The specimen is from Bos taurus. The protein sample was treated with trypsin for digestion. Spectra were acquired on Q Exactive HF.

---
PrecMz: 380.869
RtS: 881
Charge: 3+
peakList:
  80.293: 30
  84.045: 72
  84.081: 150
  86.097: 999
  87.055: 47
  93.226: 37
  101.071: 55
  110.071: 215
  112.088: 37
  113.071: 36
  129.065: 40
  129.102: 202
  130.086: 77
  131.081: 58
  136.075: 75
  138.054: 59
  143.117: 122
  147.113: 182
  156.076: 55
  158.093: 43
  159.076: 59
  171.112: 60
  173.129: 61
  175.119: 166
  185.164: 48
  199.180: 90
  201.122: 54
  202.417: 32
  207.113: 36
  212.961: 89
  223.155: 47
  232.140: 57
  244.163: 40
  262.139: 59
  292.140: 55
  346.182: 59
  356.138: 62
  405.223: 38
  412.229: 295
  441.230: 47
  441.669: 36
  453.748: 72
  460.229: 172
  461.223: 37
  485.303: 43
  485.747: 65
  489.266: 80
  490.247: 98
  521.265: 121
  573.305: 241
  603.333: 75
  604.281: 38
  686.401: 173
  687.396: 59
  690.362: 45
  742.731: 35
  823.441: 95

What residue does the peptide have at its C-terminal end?
Arginine (R)

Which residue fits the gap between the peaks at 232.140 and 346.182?
The gap equals 114.042 and corresponds to asparagine (N), which has a residue mass of 114.043.

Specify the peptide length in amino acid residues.
A total of 10 residues.

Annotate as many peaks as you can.
ion	m/z
imm. L/I	86.097
imm. N	87.055
imm. H	110.071
imm. R-NH3	112.088
a2	143.117
y1-NH3	158.093
b2	171.112
y1	175.119
y2	232.140
y3	346.182
AM(ox)H internal	356.138
y7++	412.229
y8-CH4SO++	453.748
y4	460.229
y8++	485.747
y9-CH4SO++	489.266
y9++	521.265
y5	573.305

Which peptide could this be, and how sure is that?
VAM(ox)HILNNGR (99%)

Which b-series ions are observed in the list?
b2.

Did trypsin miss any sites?
Missed cleavages: none.